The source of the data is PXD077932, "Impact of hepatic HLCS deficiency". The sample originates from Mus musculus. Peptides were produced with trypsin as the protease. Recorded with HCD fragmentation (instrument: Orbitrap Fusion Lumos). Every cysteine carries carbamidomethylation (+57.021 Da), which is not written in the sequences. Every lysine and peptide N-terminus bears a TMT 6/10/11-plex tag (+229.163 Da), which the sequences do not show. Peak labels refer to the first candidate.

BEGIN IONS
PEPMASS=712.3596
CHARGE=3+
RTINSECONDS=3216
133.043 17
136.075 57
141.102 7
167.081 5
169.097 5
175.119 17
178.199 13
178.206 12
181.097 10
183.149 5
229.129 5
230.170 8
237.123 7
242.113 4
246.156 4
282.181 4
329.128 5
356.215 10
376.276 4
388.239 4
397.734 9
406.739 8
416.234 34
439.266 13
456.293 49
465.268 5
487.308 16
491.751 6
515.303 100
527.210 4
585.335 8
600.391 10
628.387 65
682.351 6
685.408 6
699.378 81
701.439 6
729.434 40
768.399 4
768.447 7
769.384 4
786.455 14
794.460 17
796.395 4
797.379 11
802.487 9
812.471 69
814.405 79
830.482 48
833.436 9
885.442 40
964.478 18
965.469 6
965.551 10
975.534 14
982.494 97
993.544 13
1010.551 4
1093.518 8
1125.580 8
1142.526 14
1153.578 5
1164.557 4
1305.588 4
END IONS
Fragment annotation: y(1) at 175.119 | y(2) at 246.156 | y(4) at 456.293 | y(5) at 585.335 | y(6) at 699.378 | y(7) at 814.405 | y(8) at 885.442 | y(9) at 982.494 | y(9)²⁺ at 491.751 | y(10) at 1142.526 | y(11) at 1305.588 | b(2) at 416.234 | b(3) at 515.303 | b(4) at 628.387 | b(5) at 729.434 | b(6) at 830.482 | b(7) at 993.544 | b(8) at 1153.578 | y(2)-NH3 at 229.129 | y(4)-NH3 at 439.266 | y(6)-NH3 at 682.351 | y(7)-H2O at 796.395 | y(7)-NH3 at 797.379 | y(9)-H2O at 964.478 | y(9)-NH3 at 965.469 | b(6)-H2O at 812.471 | b(7)-H2O at 975.534 | a(2) at 388.239 | a(3) at 487.308 | a(4) at 600.391 | a(5) at 701.439 | a(6) at 802.487 | a(7) at 965.551 | a(8) at 1125.580 | internal-PA-CO at 141.102 | internal-PA at 169.097 | internal-PIA at 282.181 | internal-CPA at 329.128 | internal-PAN[Deamidated]NE at 527.210 | imm(C(cam)) at 133.043 | imm(Y) at 136.075 | cleaved tag at 230.170
Hits:
- GEVITTYCPAN[Deamidated]NEPIAR | 0.99
Mods: deamidation on N11
Chemical formula: C89[13C]4H148N23[15N]O31S
Calculated monoisotopic mass: 2134.0568 Da
Precursor error: +0.1 ppm
Bond coverage: 14 of 16
Source protein: Alpha-aminoadipic semialdehyde dehydrogenase (Aldh7a1, Q9DBF1)
Position in protein: 63-79
Residues whose order the peaks leave open: G1-E2, P14-I15